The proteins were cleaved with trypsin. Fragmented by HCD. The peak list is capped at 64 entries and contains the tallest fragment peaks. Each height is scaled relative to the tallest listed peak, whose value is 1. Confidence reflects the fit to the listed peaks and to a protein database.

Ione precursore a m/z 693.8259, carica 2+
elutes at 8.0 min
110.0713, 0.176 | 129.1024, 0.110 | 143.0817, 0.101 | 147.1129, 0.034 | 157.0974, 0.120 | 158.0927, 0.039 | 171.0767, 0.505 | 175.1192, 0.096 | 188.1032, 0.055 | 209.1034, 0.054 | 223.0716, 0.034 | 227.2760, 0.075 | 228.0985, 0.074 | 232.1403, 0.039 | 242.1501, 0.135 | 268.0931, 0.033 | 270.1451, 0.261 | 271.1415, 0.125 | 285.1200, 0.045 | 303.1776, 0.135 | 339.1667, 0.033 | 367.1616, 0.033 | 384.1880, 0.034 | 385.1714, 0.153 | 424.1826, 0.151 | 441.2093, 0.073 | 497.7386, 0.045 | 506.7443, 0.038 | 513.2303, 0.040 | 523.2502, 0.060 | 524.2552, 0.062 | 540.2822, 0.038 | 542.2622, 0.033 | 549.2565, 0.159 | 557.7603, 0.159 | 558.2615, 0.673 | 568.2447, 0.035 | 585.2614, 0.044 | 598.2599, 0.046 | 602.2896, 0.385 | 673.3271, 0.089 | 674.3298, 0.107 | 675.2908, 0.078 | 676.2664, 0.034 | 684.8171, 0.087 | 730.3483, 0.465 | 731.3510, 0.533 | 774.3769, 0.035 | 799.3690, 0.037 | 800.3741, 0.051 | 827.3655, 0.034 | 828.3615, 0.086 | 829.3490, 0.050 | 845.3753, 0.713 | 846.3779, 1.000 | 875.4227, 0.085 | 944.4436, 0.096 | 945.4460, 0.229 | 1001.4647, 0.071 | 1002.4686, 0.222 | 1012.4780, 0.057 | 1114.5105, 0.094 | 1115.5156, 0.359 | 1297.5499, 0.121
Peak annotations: 175.1192 -> y1 +R, 303.1776 -> y2 +Q, 774.3769 -> y6, 875.4227 -> y7 +T, 1012.4780 -> y8 +H, 506.7443 -> y8^2, 542.2622 -> y9^2 +A, 158.0927 -> y1-NH3, 497.7386 -> y8-H2O^2, 598.2599 -> b11-NH3^2, 684.8171 -> precursor-H2O^2, 110.0713 -> Imm-H
Candidate: MTAAHTNDELQR 60%
Neutral mass: 1385.637 Da